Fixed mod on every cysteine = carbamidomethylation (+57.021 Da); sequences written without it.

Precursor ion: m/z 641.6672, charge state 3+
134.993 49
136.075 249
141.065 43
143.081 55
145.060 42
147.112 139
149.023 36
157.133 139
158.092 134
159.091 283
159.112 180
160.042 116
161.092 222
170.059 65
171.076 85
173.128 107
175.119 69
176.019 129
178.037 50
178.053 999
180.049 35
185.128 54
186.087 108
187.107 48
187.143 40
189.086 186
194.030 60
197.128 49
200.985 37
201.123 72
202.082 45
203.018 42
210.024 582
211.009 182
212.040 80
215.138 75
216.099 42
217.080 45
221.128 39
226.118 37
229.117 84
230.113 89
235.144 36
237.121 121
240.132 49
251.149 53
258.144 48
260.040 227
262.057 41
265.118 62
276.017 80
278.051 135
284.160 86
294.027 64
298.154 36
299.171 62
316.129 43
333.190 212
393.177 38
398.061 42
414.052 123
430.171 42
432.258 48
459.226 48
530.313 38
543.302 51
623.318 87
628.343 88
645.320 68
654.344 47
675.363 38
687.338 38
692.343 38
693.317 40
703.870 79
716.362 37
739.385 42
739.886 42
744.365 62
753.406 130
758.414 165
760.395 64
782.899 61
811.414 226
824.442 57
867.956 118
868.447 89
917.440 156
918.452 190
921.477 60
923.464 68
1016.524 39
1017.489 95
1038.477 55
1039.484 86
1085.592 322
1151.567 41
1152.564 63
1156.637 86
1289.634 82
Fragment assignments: 147.112 is y1 +K, 333.190 is y2 +W, 432.258 is y3 +V, 1085.592 is y9, 543.302 is y9^2, 1156.637 is y10 +A, 703.870 is y12^2 +SY, 739.385 is y13^2 +A, 782.899 is y14^2 +S, 811.414 is y15^2 +G, 867.956 is y16^2 +L, 189.086 is b2 +TS, 171.076 is b2-18, 284.160 is b3-18, 917.440 is b10-18, 161.092 is a2, 216.099 is int(GSA), 240.132 is int(SLG-18), 258.144 is int(SLG), 393.177 is int(ASYA), 654.344 is int(PEKDAL), 136.075 is imm(Y), 159.091 is imm(W), 739.886 is y13^2 isotope
Match: TSLGSASYAPEKDALVWK (confidence 0.99)
Chemical formula: C87H135N21O28
Precursor error: +0.6 ppm
Share of listed intensity explained: 29%

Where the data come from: Source species: Arabidopsis thaliana. The enzyme used for digestion was trypsin.